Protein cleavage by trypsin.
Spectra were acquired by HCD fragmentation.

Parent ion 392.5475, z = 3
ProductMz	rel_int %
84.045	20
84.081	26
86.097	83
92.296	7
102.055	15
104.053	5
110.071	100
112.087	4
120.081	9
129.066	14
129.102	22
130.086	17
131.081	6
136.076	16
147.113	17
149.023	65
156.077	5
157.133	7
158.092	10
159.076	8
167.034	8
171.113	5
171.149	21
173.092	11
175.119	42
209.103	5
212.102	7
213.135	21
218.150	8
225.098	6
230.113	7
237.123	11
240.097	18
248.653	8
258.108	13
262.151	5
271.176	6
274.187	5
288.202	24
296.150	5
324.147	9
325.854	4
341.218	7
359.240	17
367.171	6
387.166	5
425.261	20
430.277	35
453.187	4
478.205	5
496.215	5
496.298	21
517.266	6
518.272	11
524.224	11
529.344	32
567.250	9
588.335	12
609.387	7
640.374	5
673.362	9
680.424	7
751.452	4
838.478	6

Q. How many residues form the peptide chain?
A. The peptide is 11 residues long.

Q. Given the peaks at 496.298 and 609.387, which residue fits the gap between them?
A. The interval measures 113.089 and matches leucine or isoleucine (L/I), residue mass 113.084.

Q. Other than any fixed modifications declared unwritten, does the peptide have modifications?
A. Modifications to report: none.

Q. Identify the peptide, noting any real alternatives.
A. AEHSAALAHIR (firm)

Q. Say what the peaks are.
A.
175.119,y1+
288.202,y2+
425.261,y3+
213.135,y3++
496.298,y4+
248.653,y4++
609.387,y5+
680.424,y6+
751.452,y7+
325.854,y9+++
496.215,b5+
567.250,b6+
158.092,y1-NH3+
271.176,y2-NH3+
478.205,b5-H2O+
173.092,a2+
131.081,internal SA-CO
159.076,internal SA
209.103,internal AH
212.102,internal SAA-H2O
225.098,internal HS
230.113,internal SAA
367.171,internal HSAA
84.045,immonium E-H2O
86.097,immonium L/I
102.055,immonium E
110.071,immonium H
112.087,immonium R-NH3